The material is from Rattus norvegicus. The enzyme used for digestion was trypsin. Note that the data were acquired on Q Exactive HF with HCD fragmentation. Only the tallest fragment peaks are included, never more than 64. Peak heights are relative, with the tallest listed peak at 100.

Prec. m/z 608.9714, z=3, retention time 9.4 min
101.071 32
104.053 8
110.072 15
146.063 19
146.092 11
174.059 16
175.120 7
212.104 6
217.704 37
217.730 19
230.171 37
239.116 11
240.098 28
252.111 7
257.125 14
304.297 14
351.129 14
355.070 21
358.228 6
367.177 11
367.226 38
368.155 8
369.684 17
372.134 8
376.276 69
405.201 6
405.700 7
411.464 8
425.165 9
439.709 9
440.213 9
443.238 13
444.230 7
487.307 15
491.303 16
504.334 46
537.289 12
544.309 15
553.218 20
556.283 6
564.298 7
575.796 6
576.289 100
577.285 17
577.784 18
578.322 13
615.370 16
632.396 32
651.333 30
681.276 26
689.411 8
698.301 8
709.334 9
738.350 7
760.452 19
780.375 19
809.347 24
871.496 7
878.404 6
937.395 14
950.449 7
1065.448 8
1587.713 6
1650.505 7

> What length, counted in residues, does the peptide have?
12 amino acid residues.

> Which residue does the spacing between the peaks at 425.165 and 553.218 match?
Gap: 128.053 | Match: glutamine (Q) | Residue mass: 128.059

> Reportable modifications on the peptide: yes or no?
Modified: yes (acetylation on the N-terminus and a TMT 6/10/11-plex tag on K12).

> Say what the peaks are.
y1	376.276
y2	504.334
y3	632.396
y4	760.452
b1	174.059
b3	425.165
b4	553.218
b5	681.276
b6	809.347
b7	937.395
b8	1065.448
y2-17	487.307
y3-17	615.370
y7-17^2	564.298
a1	146.063
imm. Q	101.071
imm. M	104.053
imm. H	110.072
intact tag	230.171

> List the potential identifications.
[+42.0106]-MNHQQQQQQQQK[+229.1629]
Reliability: secure

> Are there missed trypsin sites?
None were missed.

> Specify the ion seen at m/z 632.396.
The peak at m/z 632.396 is y3: the last 3 residues (QQK), charge 1+.